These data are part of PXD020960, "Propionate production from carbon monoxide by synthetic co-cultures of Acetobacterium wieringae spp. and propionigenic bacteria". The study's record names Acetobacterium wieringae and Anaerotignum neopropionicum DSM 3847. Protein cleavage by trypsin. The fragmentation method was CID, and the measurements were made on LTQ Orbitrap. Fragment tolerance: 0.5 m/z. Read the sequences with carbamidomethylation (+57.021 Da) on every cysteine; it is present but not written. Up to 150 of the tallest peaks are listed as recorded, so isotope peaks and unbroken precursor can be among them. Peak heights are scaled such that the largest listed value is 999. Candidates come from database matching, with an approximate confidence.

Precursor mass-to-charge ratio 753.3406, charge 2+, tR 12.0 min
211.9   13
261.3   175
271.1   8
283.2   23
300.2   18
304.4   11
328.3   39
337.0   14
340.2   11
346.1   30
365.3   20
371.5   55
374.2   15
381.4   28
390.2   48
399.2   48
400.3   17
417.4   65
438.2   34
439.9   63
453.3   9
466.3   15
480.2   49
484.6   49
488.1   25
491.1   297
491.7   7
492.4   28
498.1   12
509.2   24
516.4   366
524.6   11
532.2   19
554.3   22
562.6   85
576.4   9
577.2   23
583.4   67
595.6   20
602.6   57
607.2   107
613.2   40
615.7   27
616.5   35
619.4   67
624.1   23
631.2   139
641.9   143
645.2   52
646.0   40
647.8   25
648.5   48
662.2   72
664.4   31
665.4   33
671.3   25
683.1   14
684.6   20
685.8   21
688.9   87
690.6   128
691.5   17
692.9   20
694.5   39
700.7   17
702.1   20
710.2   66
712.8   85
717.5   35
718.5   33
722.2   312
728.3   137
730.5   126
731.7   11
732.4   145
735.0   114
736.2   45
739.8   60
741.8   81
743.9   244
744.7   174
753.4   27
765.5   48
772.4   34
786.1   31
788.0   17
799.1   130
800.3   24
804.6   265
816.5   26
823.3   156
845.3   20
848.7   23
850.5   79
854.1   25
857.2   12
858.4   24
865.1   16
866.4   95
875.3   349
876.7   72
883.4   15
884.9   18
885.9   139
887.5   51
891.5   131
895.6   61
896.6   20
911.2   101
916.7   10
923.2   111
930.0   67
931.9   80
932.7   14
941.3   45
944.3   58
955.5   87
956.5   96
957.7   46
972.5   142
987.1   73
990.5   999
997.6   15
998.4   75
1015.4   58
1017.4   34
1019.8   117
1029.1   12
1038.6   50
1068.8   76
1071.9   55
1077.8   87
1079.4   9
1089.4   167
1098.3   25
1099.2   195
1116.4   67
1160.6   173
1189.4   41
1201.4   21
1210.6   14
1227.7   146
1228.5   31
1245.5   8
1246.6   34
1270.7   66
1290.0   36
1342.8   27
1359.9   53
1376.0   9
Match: TDEAVDANAGATENK - 0.99
Modified residues: none
Theoretical neutral mass: 1504.6641 Da
Precursor error: +1.7 ppm
Backbone bonds with an ion: 11 of 14
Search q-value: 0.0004
Source protein: Lipoprotein (CLNEO_00350, A0A136WHT5)
Location: 24-38
Organism: Anaerotignum neopropionicum
Observed mass: 1504.667 Da
Stretches of unproven order: T1-E3, N14-K15
Fragment assignments: y2 +NK = 261.3, y3 +E = 390.2, y4 +T = 491.1, y6 +GA = 619.4, y7 +A = 690.6, y8 +N = 804.6, y9 +A = 875.3, y10 +D = 990.5, y11 +V = 1089.4, y12 +A = 1160.6, b3 +TDE = 346.1, b4 +A = 417.4, b5 +V = 516.4, b6 +D = 631.2, b8 +AN = 816.5, b9 +A = 887.5, b10 +G = 944.3, b11 +A = 1015.4, b12 +T = 1116.4, y10-H2O = 972.5, b3-H2O = 328.3, b4-H2O = 399.2, b6-H2O = 613.2, b11-NH3 = 998.4, b13-H2O = 1227.7, b4-H2O 13C = 400.3, y7 13C = 691.5